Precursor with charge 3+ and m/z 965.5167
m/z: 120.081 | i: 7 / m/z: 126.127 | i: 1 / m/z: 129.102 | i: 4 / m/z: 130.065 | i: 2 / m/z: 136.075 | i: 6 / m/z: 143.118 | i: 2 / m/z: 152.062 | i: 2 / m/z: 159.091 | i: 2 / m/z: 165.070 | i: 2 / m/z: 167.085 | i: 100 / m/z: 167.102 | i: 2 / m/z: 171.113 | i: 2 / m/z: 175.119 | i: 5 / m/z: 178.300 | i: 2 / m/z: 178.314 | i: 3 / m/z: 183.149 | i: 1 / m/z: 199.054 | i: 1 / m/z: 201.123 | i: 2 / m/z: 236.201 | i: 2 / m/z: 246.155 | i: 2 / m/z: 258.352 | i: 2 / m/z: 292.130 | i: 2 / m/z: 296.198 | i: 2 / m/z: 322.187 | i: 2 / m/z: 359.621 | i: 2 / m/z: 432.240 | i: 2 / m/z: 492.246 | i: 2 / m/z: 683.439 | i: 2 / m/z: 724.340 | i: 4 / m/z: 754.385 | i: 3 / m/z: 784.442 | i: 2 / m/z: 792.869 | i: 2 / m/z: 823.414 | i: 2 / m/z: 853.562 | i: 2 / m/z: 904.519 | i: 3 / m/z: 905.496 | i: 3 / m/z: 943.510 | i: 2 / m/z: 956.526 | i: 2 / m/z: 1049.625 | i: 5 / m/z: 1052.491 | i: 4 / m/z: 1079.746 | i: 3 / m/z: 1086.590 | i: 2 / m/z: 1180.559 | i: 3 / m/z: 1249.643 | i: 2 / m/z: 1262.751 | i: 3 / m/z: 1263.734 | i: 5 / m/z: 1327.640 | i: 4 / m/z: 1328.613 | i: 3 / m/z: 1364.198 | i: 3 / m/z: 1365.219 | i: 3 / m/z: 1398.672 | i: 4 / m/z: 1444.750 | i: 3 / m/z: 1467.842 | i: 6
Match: LPLRLFLIIANTMAFQNDVYEWAR
Estimated probability: 90%
Mods: none; Molecular formula: C136H208N34O34S; Monoisotopic mass: 2893.5313 Da; Precursor mass error: -1.0 ppm; Bond coverage: 12 of 23; Organism: Homo sapiens; Order not shown by the fragments: L1-L7, A10-T12, N17-D18, Y20-E21
Annotation: immonium F 120.081; immonium Y 136.075; y1 175.119; y10 1327.640; y11 1398.672; y8 1052.491; y5 724.340; b9 1079.746; y9 1180.559; y6 823.414; y3 432.240; immonium W 159.091; b7 853.562; b12++ 683.439; y2 246.155; a2 183.149

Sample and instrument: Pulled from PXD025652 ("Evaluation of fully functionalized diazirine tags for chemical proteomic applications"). Organism(s): Homo sapiens. Proteolysis was carried out with trypsin. Fragmentation by HCD; spectra measured on Orbitrap Fusion Lumos.